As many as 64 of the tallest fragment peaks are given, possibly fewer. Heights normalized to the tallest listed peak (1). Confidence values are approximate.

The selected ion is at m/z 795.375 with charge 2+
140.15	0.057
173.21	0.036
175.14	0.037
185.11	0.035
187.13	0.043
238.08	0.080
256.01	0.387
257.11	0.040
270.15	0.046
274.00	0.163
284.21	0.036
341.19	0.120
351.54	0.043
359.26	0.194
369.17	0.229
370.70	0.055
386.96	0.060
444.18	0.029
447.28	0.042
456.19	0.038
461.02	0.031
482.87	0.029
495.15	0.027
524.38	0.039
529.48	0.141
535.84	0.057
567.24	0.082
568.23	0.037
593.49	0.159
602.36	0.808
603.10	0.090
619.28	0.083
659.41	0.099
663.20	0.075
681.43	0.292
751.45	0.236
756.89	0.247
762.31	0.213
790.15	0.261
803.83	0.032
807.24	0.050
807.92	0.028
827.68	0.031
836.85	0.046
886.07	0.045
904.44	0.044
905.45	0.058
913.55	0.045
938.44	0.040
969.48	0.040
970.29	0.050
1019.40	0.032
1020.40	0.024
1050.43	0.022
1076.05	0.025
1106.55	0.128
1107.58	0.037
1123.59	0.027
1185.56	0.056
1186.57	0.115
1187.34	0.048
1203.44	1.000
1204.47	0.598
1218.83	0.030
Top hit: VSSLPSDSSSGTNHSK (confidence 90%)
Modifications: none; Chemical formula: C63H104N20O28; Calculated monoisotopic mass: 1588.7329 Da; Explained intensity: 51%; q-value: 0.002; Organism: Mus musculus; Precursor neutral mass: 1588.735 Da
Labelled peaks:
y9 904.44
y10 1019.40
y11 1106.55
y12 1203.44
y12²⁺ 602.36
b2 187.13
b3 274.00
y12-H2O 1185.56
b3-H2O 256.01
b4-H2O 369.17
a4 359.26
a5 456.19
y10+i 1020.40
y11+i 1107.58
y12+i 1204.47

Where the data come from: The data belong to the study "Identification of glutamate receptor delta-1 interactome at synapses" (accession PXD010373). Organism: Mus musculus. enzyme=trypsin. Fragmentation was carried out by HCD, with Orbitrap Fusion Lumos as the instrument. Fragment m/z values are accurate only to about 0.5.